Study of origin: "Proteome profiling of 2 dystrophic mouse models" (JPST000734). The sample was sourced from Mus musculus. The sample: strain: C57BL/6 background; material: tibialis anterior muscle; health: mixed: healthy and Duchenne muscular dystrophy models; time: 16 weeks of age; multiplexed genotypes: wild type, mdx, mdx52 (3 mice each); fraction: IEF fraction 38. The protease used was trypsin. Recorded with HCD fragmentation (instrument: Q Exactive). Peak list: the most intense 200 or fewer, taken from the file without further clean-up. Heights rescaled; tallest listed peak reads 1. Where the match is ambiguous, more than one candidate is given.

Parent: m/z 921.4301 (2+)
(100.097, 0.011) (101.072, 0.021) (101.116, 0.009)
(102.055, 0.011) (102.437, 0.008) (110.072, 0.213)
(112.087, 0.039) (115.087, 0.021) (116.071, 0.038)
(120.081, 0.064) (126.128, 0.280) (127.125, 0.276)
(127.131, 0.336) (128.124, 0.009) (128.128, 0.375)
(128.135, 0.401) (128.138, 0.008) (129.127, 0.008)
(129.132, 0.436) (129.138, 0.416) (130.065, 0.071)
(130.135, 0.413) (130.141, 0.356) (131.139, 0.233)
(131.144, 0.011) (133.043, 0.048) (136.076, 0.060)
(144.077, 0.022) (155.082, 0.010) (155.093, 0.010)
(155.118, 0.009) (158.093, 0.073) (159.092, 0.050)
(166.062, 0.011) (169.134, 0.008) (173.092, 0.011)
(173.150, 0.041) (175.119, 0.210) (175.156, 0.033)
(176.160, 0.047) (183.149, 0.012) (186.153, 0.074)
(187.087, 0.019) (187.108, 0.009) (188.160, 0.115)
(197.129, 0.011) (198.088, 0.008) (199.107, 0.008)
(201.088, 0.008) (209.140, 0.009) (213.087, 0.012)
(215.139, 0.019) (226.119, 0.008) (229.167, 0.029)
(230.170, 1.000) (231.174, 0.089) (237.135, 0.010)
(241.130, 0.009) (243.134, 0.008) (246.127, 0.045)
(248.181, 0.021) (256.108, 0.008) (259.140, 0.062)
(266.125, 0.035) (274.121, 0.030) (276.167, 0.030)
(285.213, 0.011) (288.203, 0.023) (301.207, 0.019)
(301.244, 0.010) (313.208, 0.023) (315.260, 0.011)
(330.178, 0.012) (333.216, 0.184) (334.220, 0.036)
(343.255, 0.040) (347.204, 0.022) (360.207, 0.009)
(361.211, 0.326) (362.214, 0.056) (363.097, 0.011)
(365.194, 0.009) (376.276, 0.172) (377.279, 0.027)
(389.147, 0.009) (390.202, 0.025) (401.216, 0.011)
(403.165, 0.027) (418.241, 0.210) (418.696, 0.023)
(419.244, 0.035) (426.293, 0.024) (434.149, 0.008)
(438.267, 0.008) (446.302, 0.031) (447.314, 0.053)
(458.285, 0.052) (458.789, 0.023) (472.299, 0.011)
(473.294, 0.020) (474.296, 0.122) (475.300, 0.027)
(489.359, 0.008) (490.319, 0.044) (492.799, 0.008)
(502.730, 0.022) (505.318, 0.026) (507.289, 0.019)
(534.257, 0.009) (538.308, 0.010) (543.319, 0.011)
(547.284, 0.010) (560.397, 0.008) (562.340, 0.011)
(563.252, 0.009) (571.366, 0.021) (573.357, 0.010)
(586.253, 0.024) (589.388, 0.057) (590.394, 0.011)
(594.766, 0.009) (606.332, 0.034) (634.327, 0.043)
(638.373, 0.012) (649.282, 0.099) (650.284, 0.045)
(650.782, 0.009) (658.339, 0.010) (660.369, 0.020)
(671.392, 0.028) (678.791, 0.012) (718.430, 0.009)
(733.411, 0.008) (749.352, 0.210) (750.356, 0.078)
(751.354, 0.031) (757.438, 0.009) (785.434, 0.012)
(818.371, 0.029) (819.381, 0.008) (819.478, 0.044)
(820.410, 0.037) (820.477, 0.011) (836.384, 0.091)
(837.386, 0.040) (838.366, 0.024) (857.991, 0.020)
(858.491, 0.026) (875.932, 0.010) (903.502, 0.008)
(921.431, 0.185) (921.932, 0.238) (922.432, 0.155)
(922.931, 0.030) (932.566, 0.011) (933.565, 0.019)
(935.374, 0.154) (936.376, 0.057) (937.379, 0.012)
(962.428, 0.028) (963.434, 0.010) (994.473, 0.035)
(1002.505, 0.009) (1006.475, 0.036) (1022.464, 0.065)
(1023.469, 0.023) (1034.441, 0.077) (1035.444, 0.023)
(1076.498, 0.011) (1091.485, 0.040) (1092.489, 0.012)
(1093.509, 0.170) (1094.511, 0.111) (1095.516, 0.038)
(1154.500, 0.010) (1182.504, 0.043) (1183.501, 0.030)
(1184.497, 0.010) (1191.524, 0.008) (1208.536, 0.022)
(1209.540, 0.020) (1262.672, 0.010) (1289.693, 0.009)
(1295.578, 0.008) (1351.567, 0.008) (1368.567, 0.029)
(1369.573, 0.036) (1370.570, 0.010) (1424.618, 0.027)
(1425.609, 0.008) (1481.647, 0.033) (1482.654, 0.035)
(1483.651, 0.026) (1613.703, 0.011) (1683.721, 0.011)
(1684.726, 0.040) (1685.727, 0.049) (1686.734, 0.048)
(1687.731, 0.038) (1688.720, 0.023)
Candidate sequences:
1. (+229.16)-MLC(+57.02)DSWC(+57.02)IEAATR (prob. 0.99)
Modifications: a TMT 6/10/11-plex tag on the N-terminus, carbamidomethylation on C3 and carbamidomethylation on C7; Precursor mass error: -0.9 ppm; Explained intensity: 72%; Protein's organism: Mus musculus; Order not fixed by the main ion series: none
What each peak is: 230.170 tag ion, 129.132 tag reporter, 129.138 tag reporter, 130.135 tag reporter, 128.135 tag reporter, 128.128 tag reporter, 130.141 tag reporter, 127.131 tag reporter, 361.211 b1, 126.128 tag reporter, 127.125 tag reporter, 921.932 parent²⁺ iso1, 131.139 tag reporter, 175.119 y1, 749.352 b4, 418.241 y4, 921.431 parent²⁺, 333.216 a1, 1093.509 y9, 922.432 parent²⁺ iso2, 474.296 b2, 1094.511 y9 iso1, 836.384 b5, 231.174 tag ion iso1, 750.356 b4 iso1, 158.093 y1-NH3, 1022.464 b6, 259.140 y2-NH3, 362.214 b1 iso1, 159.092 immonium W, 133.043 immonium C(cam), 634.327 b3, 1182.504 b7, 837.386 b5 iso1, 112.087 immonium R-NH3, 1095.516 y9 iso2, 1006.475 y8, 1369.573 y11 iso1, 334.220 a1 iso1, 419.244 y4 iso1, 1482.654 y12 iso1, 994.473 a6, 606.332 a3, 1481.647 y12, 446.302 a2, 751.354 b4 iso2, 276.167 y2, 922.931 parent²⁺ iso3, 1183.501 b7 iso1, 818.371 b5-H2O, 1368.567 y11, 403.165 internal C(+57.02)IE, 475.300 b2 iso1, 1424.618 b9, 1483.651 y12 iso2, 1023.469 b6 iso1, 1208.536 y10, 347.204 y3, 1209.540 y10 iso1, 660.369 y6, 330.178 y3-NH3, 401.216 y4-NH3, 131.144 tag reporter, 363.097 internal C(+57.02)DS, 102.055 immonium E, 1370.570 y11 iso2, 547.284 y5, 1154.500 a7, 1184.497 b7 iso2, 389.147 internal LC(+57.02)D, 128.124 tag reporter, 1295.578 b8, 128.138 tag reporter, 434.149 internal SWC(+57.02), 129.127 tag reporter